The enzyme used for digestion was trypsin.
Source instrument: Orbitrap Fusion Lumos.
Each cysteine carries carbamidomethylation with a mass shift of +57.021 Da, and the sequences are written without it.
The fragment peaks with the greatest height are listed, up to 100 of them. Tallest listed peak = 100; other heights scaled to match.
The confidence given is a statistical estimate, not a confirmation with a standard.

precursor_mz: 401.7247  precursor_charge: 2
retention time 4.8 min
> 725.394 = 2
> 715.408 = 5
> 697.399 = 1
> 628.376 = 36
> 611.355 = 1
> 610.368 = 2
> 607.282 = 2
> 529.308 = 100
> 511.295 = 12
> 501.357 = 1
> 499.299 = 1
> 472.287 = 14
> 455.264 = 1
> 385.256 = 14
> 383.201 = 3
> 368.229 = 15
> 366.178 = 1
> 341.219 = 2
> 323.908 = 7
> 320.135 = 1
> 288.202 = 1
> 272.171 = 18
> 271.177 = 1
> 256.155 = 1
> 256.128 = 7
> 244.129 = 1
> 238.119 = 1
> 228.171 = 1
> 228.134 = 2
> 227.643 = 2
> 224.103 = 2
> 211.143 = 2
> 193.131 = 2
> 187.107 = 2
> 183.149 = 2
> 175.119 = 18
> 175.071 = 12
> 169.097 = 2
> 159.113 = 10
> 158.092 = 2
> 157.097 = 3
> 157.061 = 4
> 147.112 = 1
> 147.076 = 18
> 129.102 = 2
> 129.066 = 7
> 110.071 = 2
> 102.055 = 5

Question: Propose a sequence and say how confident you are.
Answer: SSVGSPLR
Match probability: 0.99

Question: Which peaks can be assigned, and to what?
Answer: 129.102 internal VG-28; 147.076 a2; 157.061 b2-18; 157.097 internal VG; 158.092 y1-17; 159.113 internal SV-28; 169.097 internal SV-18; 175.071 b2; 175.119 y1; 183.149 internal PL-28; 187.107 internal SV; 211.143 internal PL; 227.643 y4-18^2; 228.134 y4-17^2; 244.129 internal SVG; 256.128 b3-18; 256.155 y5-18^2; 271.177 y2-17; 288.202 y2; 368.229 y3-17; 385.256 y3; 455.264 y4-17; 472.287 y4; 511.295 y5-18; 529.308 y5; 610.368 y6-18; 611.355 y6-17; 628.376 y6; 697.399 y7-18; 715.408 y7

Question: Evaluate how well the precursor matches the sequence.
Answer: The error is +0.5 ppm, given a calculated m/z of 401.7245.

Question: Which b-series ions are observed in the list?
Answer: b2.

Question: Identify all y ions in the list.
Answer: y1, y2, y3, y4, y5, y6 and y7.

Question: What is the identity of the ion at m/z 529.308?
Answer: The signal at m/z 529.308 corresponds to y5, namely the last 5 residues (GSPLR), charge 1+.